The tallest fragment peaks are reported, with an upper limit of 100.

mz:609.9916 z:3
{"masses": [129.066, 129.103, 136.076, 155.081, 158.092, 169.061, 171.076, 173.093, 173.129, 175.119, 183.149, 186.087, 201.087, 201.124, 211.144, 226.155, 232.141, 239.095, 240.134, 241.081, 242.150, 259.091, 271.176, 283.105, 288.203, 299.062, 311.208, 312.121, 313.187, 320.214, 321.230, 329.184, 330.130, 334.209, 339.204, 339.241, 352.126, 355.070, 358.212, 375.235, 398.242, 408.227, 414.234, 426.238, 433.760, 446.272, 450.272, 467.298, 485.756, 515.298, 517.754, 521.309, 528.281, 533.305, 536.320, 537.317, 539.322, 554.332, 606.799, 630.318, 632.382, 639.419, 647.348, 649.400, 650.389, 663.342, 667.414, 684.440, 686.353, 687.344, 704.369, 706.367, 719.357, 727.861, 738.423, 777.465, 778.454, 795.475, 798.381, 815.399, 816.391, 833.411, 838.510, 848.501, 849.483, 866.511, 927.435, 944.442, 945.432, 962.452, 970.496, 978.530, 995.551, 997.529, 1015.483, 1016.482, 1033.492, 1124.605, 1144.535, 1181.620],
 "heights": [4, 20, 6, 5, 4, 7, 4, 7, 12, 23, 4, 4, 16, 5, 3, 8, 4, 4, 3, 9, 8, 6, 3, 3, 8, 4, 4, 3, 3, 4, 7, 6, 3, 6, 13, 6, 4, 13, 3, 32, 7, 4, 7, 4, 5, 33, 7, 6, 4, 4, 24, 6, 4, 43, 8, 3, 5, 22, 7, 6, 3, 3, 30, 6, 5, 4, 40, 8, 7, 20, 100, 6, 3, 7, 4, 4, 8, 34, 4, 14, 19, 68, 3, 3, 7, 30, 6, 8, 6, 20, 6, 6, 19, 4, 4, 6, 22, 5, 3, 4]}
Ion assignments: y1-NH3+ = 158.092, AE-CO internal = 173.093, SL-CO internal = 173.129, y1+ = 175.119, PL-CO internal = 183.149, AE internal = 201.087, SL internal = 201.124, PL internal = 211.144, b2+ = 226.155, EE-H2O internal = 241.081, LQ internal = 242.150, EE internal = 259.091, y2-NH3+ = 271.176, y2+ = 288.203, AEE-H2O internal = 312.121, LQA internal = 313.187, b3-H2O+ = 321.230, LQS internal = 329.184, AEE internal = 330.130, b6++ = 334.209, PLQ internal = 339.204, b3+ = 339.241, y3-NH3+ = 358.212, y3+ = 375.235, b7++ = 398.242, PLQS internal = 426.238, b8++ = 433.760, y4+ = 446.272, b4-NH3+ = 450.272, b4+ = 467.298, y5-H2O+ = 515.298, y5+ = 533.305, b5-H2O+ = 536.320, PLQSL internal = 539.322, b5+ = 554.332, y6-NH3+ = 630.318, a6+ = 639.419, y6+ = 647.348, b6-H2O+ = 649.400, b6-NH3+ = 650.389, b6+ = 667.414, y7-H2O+ = 686.353, y7-NH3+ = 687.344, y7+ = 704.369, b7-H2O+ = 777.465, b7-NH3+ = 778.454, b7+ = 795.475, y8-H2O+ = 815.399, y8-NH3+ = 816.391, y8+ = 833.411, a8+ = 838.510, b8-H2O+ = 848.501, b8-NH3+ = 849.483, b8+ = 866.511, y9-H2O+ = 944.442, y9-NH3+ = 945.432, y9+ = 962.452, b9-NH3+ = 978.530, b9+ = 995.551, y10-H2O+ = 1015.483, y10+ = 1033.492, b10+ = 1124.605, y11-NH3+ = 1144.535, b11+ = 1181.620
Call: KPLQSLQAEEGNSASLR (confidence 99%)
Chemical formula: C76H130N24O28
Error: +2.4 ppm
Share of listed intensity explained: 80%
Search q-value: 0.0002
Precursor neutral mass: 1826.953 Da

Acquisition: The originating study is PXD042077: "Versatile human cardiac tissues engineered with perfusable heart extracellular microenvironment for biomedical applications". Origin (species): Sus scrofa domesticus. Experimental condition: material: decellularized heart extracellular matrix hydrogel. The protease here was trypsin. Peptides were fragmented with HCD and the spectra were recorded on Q Exactive HF.